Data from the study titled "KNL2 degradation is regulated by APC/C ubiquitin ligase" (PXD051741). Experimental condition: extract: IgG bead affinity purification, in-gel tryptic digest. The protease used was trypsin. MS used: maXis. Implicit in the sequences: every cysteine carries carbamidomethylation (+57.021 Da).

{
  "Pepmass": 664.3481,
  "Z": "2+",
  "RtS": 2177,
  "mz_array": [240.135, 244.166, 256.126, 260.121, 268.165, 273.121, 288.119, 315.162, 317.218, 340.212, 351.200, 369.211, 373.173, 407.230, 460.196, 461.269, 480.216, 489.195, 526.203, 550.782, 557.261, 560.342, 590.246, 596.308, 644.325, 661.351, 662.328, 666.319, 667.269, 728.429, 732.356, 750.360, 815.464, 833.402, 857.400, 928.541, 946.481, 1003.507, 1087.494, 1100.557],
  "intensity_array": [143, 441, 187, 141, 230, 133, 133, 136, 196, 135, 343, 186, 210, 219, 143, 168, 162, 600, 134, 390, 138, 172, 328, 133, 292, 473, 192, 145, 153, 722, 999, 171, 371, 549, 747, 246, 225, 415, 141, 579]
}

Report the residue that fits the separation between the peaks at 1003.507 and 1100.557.
For a gap of 97.050, the match is proline (P), with residue mass 97.053.

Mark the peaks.
244.166 -> y(2), 268.165 -> internal PGI, 369.211 -> internal PGIT, 489.195 -> internal PEFD, 550.782 -> y(10)^2+, 732.356 -> y(6), 833.402 -> y(7), 946.481 -> y(8), 1003.507 -> y(9), 1100.557 -> y(10)

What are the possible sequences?
- LNPGITPEFDPK | 0.99

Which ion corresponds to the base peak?
At m/z 732.356 the ion is y(6), which denotes the last 6 residues (PEFDPK), charge 1+.

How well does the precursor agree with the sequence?
The error is -0.2 ppm, given a calculated m/z of 664.3483.

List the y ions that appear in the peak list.
y2, y6, y7, y8, y9 and y10.

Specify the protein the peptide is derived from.
T1B9.16 protein (T1B9.16, Q9SFU8), residues 8 to 19 (shared; other genes: 4).